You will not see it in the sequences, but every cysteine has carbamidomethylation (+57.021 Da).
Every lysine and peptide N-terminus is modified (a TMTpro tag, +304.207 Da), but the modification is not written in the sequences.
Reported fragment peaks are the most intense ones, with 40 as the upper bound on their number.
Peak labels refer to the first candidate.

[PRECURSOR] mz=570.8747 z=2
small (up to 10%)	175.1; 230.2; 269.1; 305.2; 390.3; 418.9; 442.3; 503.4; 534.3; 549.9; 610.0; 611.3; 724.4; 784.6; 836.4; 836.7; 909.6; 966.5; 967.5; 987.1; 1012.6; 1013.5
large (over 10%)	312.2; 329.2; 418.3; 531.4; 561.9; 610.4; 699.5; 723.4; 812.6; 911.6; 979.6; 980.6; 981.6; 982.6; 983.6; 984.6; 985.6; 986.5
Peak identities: 175.1 is y1, 329.2 is y3, 442.3 is y4, 610.4 is y6, 723.4 is y7, 418.3 is b1, 531.4 is b2, 699.5 is b4, 812.6 is b5, 909.6 is b6, 966.5 is b7, 312.2 is y3-NH3, 390.3 is a1, 503.4 is a2, 784.6 is a5, 561.9 is p-H2O²⁺, 611.3 is y6+i, 724.4 is y7+i, 967.5 is b7+i
Possible sequences: {"LIPALPGR": 0.99}
Bonds covered: 6 of 7
Protein's organism: Streptomyces formicae
Measured neutral mass: 1139.735 Da

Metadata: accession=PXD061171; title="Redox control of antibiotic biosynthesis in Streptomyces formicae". The sample is from Streptomyces formicae. The sample: material: whole-cell biomass; medium: SFM agar; time: 5 days growth. Protease for the digest: trypsin. Fragmentation was carried out by CID, with Orbitrap Eclipse as the instrument. Low-resolution MS/MS; allow 0.5 m/z on fragment masses.